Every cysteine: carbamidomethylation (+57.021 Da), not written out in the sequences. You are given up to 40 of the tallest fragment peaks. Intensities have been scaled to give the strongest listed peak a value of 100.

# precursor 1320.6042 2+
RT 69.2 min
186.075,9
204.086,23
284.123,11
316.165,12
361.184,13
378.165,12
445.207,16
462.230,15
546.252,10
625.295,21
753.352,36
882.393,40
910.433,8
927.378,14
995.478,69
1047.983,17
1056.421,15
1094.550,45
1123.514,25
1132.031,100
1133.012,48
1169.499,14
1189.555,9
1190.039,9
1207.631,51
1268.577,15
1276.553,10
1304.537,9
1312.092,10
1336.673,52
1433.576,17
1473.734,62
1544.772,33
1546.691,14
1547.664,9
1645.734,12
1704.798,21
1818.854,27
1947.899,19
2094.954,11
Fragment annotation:
DPA internal	284.123
PAF internal	316.165
y3	361.184
b3	378.165
y4-NH3	445.207
y4	462.230
b5	546.252
y5	625.295
y6	753.352
y7	882.393
y8	995.478
y17^2	1047.983
y9	1094.550
y19-NH3^2	1123.514
y19^2	1132.031
y10	1207.631
b11	1304.537
precursor-NH3^2	1312.092
y11	1336.673
b12	1433.576
y12	1473.734
y13	1544.772
b14	1645.734
y14	1704.798
y15	1818.854
y16	1947.899
y17	2094.954
Best hit: VYDPAFENCAHELVLEQYTGER
Chance of being right: 99%
Elemental formula: C116H170N30O39S; Precursor mass error: -0.9 ppm; Explained intensity: 80%; Bond coverage: 16 of 21; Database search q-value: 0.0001; Precursor neutral mass: 2639.194 Da; Stretches of unproven order: V1-D3, P4-A5, G20-R22

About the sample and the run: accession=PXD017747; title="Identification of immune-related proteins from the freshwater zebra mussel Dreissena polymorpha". Organism(s): Dreissena polymorpha. Digest: trypsin. Measured on Q Exactive HF.